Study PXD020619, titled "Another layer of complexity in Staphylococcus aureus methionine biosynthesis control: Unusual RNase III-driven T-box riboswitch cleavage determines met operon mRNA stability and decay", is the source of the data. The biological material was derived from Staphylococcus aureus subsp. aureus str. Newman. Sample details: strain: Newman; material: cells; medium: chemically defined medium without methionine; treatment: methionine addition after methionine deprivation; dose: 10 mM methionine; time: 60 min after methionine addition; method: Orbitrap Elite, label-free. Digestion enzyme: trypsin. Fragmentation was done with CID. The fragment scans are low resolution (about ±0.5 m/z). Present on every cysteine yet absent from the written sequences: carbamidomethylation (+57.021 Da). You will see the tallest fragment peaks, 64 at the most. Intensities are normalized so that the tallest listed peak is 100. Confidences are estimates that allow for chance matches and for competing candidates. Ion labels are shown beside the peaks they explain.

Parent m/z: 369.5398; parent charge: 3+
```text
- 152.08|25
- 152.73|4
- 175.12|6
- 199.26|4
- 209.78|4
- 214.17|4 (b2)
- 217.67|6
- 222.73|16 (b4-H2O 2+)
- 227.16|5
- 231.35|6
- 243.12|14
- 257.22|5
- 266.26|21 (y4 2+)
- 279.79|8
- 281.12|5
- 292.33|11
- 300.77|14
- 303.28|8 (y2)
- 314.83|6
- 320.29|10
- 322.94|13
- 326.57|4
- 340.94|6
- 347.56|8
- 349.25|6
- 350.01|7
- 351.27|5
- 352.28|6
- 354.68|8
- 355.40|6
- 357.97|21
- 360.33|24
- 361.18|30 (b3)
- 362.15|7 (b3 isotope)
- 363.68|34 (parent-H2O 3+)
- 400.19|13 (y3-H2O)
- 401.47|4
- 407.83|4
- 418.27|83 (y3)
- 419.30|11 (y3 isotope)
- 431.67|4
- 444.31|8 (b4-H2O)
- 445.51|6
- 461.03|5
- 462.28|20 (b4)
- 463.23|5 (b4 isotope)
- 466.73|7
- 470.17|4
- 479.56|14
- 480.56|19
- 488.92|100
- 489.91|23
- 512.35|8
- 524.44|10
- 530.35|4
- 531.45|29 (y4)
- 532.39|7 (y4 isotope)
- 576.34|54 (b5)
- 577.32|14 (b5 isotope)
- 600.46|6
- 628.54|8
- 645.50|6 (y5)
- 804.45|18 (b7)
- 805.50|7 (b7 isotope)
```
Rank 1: RGFTNIN[Deamidated]RK [high]
PTMs: deamidation on N7; Precursor error: -1.5 ppm; Explained intensity: 46%; Backbone bonds with an ion: 6 of 8; Protein: Large ribosomal subunit protein uL15 (rplO, A6QJ73); Protein's organism: Staphylococcus aureus; Precursor neutral mass: 1105.598 Da